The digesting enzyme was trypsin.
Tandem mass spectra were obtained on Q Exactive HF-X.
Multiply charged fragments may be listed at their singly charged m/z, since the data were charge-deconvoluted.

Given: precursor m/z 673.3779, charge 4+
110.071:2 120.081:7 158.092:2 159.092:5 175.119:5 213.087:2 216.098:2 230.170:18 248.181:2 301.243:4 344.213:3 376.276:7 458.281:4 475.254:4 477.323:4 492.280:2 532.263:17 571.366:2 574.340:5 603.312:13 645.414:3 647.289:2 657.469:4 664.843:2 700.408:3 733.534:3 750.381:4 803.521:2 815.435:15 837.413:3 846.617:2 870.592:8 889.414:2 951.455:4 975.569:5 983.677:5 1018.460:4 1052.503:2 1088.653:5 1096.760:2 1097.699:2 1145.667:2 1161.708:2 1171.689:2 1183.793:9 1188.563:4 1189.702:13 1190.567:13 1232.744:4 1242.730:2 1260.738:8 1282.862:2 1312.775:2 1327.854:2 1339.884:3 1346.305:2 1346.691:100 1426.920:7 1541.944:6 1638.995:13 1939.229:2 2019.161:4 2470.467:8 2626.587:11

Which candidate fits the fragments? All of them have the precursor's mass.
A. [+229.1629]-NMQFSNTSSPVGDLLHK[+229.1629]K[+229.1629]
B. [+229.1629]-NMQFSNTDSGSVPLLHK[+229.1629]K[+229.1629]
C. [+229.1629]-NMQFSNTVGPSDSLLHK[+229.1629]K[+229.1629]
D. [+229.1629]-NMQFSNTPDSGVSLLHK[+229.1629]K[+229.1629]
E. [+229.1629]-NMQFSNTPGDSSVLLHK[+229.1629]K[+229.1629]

Answer: D
The number of matched b and y ions is 13 for A, 13 for B, 14 for C, 18 for D and 15 for E.

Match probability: 99%
Marked peaks: imm(H) (110.071); imm(F) (120.081); cleaved tag (230.170); b1 (344.213); y1 (376.276); b2 (475.254); b3 (603.312); y2 (733.534); b4 (750.381); b5 (837.413); y3 (870.592); b6 (951.455); y4 (983.677); b7 (1052.503); y5 (1096.760); y6 (1183.793); y7 (1282.862); y8 (1339.884); y9 (1426.920); y10 (1541.944); y11 (1638.995)